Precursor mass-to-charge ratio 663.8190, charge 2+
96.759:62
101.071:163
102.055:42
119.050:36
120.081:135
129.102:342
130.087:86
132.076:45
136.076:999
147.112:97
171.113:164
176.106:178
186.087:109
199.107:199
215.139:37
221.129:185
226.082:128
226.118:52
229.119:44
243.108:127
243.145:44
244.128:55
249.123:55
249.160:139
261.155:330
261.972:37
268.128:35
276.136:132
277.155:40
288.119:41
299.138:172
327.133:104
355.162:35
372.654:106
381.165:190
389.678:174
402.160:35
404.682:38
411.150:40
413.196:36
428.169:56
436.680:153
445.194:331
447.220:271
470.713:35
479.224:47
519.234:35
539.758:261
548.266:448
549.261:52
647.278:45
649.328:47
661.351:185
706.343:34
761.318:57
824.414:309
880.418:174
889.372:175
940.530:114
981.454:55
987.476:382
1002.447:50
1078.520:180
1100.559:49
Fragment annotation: 120.081 is F immonium; 129.102 is y1-H2O; 130.087 is y1-NH3; 147.112 is y1; 221.129 is a2; 249.123 is b2; 447.220 is b4; 539.758 is y11²⁺; 649.328 is y6; 706.343 is y7; 880.418 is y9; 981.454 is y10; 1078.520 is y11
Sequence: FTPTSSGPNSFGK
Confidence: 0.99
PTMs: none | Error: -1.3 ppm | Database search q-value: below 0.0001

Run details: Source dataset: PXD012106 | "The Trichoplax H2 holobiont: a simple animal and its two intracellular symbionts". The sample originates from Trichoplax sp. H2. The sample: material: whole animals. The protein sample was treated with trypsin for digestion. The fragmentation method was HCD, and the measurements were made on Q Exactive.